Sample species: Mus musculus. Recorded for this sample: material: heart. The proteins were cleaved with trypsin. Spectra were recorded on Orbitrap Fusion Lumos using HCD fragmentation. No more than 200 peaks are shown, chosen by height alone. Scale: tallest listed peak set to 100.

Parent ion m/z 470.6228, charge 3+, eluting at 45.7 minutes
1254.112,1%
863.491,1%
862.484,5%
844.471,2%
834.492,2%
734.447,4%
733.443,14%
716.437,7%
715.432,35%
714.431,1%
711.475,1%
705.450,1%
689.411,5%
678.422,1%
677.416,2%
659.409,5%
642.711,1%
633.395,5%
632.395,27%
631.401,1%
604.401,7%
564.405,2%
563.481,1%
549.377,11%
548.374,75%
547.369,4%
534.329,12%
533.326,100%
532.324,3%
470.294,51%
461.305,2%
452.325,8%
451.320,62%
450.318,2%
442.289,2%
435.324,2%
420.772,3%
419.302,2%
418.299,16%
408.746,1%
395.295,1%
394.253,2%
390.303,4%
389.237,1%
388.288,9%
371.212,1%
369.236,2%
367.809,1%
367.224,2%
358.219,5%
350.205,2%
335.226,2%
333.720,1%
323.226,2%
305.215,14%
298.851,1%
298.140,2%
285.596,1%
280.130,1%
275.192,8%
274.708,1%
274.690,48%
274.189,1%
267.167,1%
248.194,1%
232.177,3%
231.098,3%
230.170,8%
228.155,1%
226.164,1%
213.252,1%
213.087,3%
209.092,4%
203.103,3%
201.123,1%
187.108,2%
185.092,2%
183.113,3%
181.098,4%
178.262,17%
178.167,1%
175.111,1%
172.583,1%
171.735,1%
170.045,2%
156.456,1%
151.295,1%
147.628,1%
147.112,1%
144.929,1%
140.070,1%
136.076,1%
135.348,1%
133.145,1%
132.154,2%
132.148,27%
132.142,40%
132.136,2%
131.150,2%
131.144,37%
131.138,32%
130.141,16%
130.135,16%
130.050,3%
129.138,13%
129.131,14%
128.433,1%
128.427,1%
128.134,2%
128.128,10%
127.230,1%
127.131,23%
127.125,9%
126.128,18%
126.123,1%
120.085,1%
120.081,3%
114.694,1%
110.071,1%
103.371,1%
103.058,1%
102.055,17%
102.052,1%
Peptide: [TMTpro]-LDVTEPK[TMTpro]
ID confidence: 99%
Other possibilities: none
Formula: C51[13C]14H110N10[15N]4O19; Monoisotopic mass: 1408.8423 Da; Share of listed intensity explained: 80%; Cleavages seen: 6 of 6; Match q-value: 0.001; Protein: Obscurin (Obscn, A2AAJ9); Species: Mus musculus; Measured neutral mass: 1408.847 Da; Residues whose order the peaks leave open: none
Peak identities: 102.055 (imm(E)); 103.058 (imm(E) isotope); 126.123 (reporter ion); 126.128 (reporter ion); 127.125 (reporter ion); 127.131 (reporter ion); 128.128 (reporter ion); 128.134 (reporter ion); 129.131 (reporter ion); 129.138 (reporter ion); 130.135 (reporter ion); 130.141 (reporter ion); 131.138 (reporter ion); 131.144 (reporter ion); 131.150 (reporter ion); 132.136 (reporter ion); 132.142 (reporter ion); 132.148 (reporter ion); 132.154 (reporter ion); 133.145 (reporter ion); 183.113 (int. VT-H2O); 201.123 (int. VT); 203.103 (int. TE-CO); 213.087 (int. TE-H2O); 226.164 (y1++); 231.098 (int. TE); 274.690 (y2++); 275.192 (y2++ isotope); 305.215 (whole tag); 390.303 (a1+); 418.299 (b1+); 419.302 (b1+ isotope); 451.320 (y1+); 452.325 (y1+ isotope); 533.326 (b2+); 534.329 (b2+ isotope); 548.374 (y2+); 549.377 (y2+ isotope); 604.401 (a3+); 632.395 (b3+); 633.395 (b3+ isotope); 659.409 (y3-H2O+); 677.416 (y3+); 678.422 (y3+ isotope); 705.450 (a4+); 715.432 (b4-H2O+); 716.437 (b4-H2O+ isotope); 733.443 (b4+); 734.447 (b4+ isotope); 834.492 (a5+); 844.471 (b5-H2O+); 862.484 (b5+); 863.491 (b5+ isotope)